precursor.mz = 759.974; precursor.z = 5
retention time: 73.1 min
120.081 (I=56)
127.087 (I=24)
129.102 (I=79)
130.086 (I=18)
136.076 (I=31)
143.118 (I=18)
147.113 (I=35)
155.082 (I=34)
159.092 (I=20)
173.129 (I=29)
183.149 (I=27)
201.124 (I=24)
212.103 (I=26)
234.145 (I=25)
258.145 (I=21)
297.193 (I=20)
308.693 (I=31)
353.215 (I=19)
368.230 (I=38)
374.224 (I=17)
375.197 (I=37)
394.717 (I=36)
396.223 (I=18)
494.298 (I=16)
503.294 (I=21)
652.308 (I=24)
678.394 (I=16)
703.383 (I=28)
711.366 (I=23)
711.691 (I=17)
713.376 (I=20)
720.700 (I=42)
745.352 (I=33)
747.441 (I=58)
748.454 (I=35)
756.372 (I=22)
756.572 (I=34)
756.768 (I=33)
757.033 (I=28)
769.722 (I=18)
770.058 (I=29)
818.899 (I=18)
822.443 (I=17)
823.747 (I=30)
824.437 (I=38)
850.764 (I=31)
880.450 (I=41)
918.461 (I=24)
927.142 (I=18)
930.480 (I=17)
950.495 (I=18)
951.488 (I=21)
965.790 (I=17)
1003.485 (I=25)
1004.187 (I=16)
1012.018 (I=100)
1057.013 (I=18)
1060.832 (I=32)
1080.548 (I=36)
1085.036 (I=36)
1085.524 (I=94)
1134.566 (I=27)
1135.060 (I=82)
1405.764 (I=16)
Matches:
1. RPPVLDESWIREQTTVDHFWGLDDDGDLKGGNK: 0.90
Molecular formula: C167H251N47O55; Calculated monoisotopic mass: 3794.8289 Da; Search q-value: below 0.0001; Protein match: SUN domain-containing protein 1 (SUN1, O94901); Position in protein: 131-163; Species: Homo sapiens; Stretches of unproven order: R1-D6, E7-W9, I10-D17, L22-D25, G26-D27, G30-N32
Peak assignments: 147.113 y1, 375.197 y4, 503.294 y5, 308.693 y6^2+, 394.717 y8^2+, 652.308 y13^2+, 745.352 y14^2+, 678.394 b6, 1080.548 b9, 1012.018 b17^2+, 720.700 b18^3+, 769.722 b19^3+, 850.764 b21^3+, 1003.485 b25^3+, 1060.832 b27^3+, 129.102 y1-H2O, 130.086 y1-NH3, 756.372 parent-H2O^5+, 756.572 parent-NH3^5+, 120.081 immonium F, 159.092 immonium W, 756.768 parent-NH3^5+ isotope, 770.058 b19^3+ isotope

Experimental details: The sample was obtained from Homo sapiens. Experimental condition: strain: HEK-293T; material: nuclear extract; extract: mNeonGreen-Trap immunoprecipitation. The protein sample was treated with trypsin for digestion. For these measurements the instrument was Orbitrap Exploris 480 and fragmentation was done by HCD.